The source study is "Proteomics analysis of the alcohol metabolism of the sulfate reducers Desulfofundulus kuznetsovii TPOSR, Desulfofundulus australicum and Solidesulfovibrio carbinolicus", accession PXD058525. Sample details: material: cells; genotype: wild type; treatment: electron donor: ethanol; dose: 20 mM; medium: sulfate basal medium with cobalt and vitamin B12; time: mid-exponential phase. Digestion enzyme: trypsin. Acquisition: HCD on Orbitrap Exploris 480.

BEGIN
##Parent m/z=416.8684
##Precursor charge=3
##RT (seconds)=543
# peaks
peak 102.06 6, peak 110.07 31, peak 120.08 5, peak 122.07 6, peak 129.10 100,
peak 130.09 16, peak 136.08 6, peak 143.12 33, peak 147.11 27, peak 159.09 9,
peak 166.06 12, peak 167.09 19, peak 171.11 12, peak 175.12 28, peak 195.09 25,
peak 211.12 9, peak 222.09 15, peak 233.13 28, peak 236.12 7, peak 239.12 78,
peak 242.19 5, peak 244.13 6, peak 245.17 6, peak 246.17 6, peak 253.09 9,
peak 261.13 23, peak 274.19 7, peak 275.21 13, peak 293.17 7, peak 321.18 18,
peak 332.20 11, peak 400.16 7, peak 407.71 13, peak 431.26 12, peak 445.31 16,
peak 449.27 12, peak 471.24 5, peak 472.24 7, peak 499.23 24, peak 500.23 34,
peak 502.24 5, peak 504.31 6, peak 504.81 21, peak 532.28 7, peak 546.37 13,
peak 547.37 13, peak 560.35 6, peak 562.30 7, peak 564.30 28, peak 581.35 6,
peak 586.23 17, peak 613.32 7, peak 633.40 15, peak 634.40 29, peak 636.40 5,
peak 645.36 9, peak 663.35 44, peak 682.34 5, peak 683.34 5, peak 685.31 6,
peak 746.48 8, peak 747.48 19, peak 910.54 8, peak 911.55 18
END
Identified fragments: {"y(1)": 147.11, "y(3)": 321.18, "y(4)": 449.27, "y(5)": 564.30, "b(2)": 253.09, "b(3)": 400.16, "b(5)": 586.23, "y(1)-H2O": 129.10, "y(1)-NH3": 130.09, "y(4)-H2O": 431.26, "y(6)-H2O": 645.36, "imm E": 102.06, "imm H": 110.07, "imm F": 120.08}
Likeliest peptide: HDFEGVDKSSK
Reliability: confident, 99%
Modifications: none
Chemical formula: C53H81N15O20
Theoretical neutral mass: 1247.5782 Da
Precursor mass error: +4.1 ppm
Matched intensity: 29%
Bonds covered: 7 of 10
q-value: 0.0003
Order not shown by the fragments: H1-D2, E4-G5